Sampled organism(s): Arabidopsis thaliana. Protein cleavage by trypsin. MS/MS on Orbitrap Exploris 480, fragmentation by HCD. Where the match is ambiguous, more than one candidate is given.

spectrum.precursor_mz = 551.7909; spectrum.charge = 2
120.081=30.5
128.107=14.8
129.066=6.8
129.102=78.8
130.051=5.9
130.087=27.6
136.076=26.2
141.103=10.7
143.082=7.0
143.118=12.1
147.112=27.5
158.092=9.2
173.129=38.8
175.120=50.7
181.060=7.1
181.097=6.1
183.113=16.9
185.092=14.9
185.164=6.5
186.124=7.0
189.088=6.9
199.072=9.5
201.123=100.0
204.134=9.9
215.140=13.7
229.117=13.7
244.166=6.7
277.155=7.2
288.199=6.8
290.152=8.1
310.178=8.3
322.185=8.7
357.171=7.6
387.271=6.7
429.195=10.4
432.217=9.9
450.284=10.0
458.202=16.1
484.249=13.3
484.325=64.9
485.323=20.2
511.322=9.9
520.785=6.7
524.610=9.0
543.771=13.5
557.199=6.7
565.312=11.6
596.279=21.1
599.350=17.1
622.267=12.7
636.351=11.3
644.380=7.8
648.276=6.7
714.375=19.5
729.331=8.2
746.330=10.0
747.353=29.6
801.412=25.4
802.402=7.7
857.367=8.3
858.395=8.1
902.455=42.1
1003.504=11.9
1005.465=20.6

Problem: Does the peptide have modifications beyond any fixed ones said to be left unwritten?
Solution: No, none.

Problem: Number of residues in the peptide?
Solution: It contains 10 residues.

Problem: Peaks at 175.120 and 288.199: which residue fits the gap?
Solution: The two peaks differ by 113.079; this matches leucine or isoleucine (L/I), residue mass 113.084.

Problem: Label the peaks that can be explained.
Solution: y1 175.120 | y2 288.199 | y3 387.271 | y4 484.325 | y5 599.350 | y6 714.375 | y7 801.412 | y8 902.455 | y9 1003.504 | b2 201.123 | y1-NH3 158.092 | b2-H2O 183.113 | a2 173.129

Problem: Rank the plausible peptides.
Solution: VTTSDDPVIR 99%